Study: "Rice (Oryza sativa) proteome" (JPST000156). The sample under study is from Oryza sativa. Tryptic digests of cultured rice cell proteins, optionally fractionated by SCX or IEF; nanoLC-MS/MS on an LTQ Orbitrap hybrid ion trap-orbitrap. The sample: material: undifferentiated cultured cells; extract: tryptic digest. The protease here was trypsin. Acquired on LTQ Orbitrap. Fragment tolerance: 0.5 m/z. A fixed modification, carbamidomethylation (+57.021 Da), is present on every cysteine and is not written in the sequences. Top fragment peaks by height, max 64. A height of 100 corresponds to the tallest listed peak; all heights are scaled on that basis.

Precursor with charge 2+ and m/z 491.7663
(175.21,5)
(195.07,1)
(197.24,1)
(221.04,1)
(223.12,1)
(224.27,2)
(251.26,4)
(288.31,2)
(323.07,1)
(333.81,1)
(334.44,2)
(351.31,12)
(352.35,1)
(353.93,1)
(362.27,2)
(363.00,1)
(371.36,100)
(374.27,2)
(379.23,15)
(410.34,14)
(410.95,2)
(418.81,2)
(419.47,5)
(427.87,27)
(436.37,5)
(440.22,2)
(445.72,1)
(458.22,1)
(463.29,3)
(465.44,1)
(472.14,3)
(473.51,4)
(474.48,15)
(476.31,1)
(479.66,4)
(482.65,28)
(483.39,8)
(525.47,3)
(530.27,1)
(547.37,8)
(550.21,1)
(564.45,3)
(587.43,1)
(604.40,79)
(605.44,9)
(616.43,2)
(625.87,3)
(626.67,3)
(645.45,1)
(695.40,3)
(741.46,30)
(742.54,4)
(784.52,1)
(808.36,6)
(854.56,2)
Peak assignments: 175.21 (y1), 288.31 (y2), 351.31 (a4), 371.36 (y6^2), 379.23 (b4), 427.87 (y7^2), 436.37 (b5), 463.29 (y8^2), 482.65 (parent-H2O^2), 547.37 (y4), 564.45 (b6), 604.40 (y5), 605.44 (y5 iso1), 695.40 (b7), 741.46 (y6), 742.54 (y6 iso1), 808.36 (b8)
Potential peptides:
1. GALHGQMLR (prob. 0.99)
Mods: none | Monoisotopic mass: 981.5178 Da | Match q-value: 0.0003 | Order not shown by the fragments: none